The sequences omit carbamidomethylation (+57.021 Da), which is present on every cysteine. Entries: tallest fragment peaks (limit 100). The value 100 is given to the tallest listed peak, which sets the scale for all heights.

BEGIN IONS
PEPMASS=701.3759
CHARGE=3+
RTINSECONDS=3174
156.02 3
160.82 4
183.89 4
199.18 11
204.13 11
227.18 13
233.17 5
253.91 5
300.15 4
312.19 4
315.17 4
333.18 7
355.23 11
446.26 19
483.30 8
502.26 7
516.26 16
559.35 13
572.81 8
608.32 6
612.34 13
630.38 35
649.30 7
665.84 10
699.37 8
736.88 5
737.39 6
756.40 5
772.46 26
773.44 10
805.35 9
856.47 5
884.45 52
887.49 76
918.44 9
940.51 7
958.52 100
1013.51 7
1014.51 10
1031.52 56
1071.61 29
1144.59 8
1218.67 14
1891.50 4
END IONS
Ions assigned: 204.13 [y2]; 333.18 [y3]; 446.26 [y4]; 559.35 [y5]; 630.38 [y6]; 772.46 [y8]; 887.49 [y9]; 958.52 [y10]; 1071.61 [y11]; 1218.67 [y12]; 227.18 [b2]; 355.23 [b3]; 483.30 [b5]; 612.34 [b6]; 699.37 [b7]; 756.40 [b8]; 884.45 [b9]; 1031.52 [b10]; 1144.59 [b11]; 315.17 [y3-18]; 940.51 [y10-18]; 736.88 [y15-18^2]; 737.39 [y15-17^2]; 1013.51 [b10-18]; 199.18 [a2]
Best hit: IIQGAESGQFLADAAALLEGK
Posterior probability: 0.99
Other possibilities: none in contention
Modified residues: none
Molecular formula: C93H152N24O31
Precursor mass error: +0.2 ppm
Share of listed intensity explained: 81%
Bond coverage: 16 of 20
Source protein: Multifunctional 2-oxoglutarate metabolism enzyme (kgd, A0A0D8FS52)
Protein positions: 374-394
Taxon: Ferrimicrobium acidiphilum
Observed mass: 2101.106 Da

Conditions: Sample species: Ferrimicrobium acidiphilum DSM 19497. Recorded for this sample: strain: DSM 19497; material: cells. Enzymatic digestion was performed using trypsin. The fragmentation method was HCD, and the measurements were made on Orbitrap Fusion.